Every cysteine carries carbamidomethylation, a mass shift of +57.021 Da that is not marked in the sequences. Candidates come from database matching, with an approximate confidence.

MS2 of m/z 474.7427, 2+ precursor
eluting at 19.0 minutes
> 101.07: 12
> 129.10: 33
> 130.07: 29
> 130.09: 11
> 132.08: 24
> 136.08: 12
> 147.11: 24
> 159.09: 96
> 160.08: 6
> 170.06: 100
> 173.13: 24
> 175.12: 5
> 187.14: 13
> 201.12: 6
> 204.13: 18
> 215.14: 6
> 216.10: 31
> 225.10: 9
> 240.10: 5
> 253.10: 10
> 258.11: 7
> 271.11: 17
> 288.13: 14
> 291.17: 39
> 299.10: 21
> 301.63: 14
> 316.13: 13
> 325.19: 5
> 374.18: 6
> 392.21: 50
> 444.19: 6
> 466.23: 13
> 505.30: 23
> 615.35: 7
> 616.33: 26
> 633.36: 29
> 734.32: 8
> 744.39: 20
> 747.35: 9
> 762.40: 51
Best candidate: WEQITSGK (confidence 0.99)
Calculated mass: 947.4712 Da | Precursor mass error: -0.4 ppm | Intensity explained: 61% | Measured neutral mass: 947.471 Da | Order not fixed by the main ion series: none
Annotation:
> 101.07: 12 Imm-Q
> 129.10: 33 y1-H2O
> 130.07: 29 ?
> 130.09: 11 y1-NH3
> 132.08: 24 ?
> 136.08: 12 ?
> 147.11: 24 y1
> 159.09: 96 Imm-W
> 160.08: 6 ?
> 170.06: 100 ?
> 173.13: 24 ?
> 175.12: 5 ?
> 187.14: 13 internal-IT-CO
> 201.12: 6 ?
> 204.13: 18 y2
> 215.14: 6 internal-IT
> 216.10: 31 ?
> 225.10: 9 ?
> 240.10: 5 internal-EQ-H2O
> 253.10: 10 ?
> 258.11: 7 internal-EQ
> 271.11: 17 ?
> 288.13: 14 a2
> 291.17: 39 y3
> 299.10: 21 ?
> 301.63: 14 ?
> 316.13: 13 b2
> 325.19: 5 ?
> 374.18: 6 ?
> 392.21: 50 y4
> 444.19: 6 b3
> 466.23: 13 parent-NH3++
> 505.30: 23 y5
> 615.35: 7 y6-H2O
> 616.33: 26 y6-NH3
> 633.36: 29 y6
> 734.32: 8 ?
> 744.39: 20 y7-H2O
> 747.35: 9 ?
> 762.40: 51 y7

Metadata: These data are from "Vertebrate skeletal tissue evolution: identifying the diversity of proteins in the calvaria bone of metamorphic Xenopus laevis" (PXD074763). Origin (species): Xenopus laevis. Recorded for this sample: material: calvaria bone (frontoparietal); time: stage NF60 (metamorphic tadpole). Protease used: trypsin. Fragmentation by HCD; spectra measured on Q Exactive HF-X.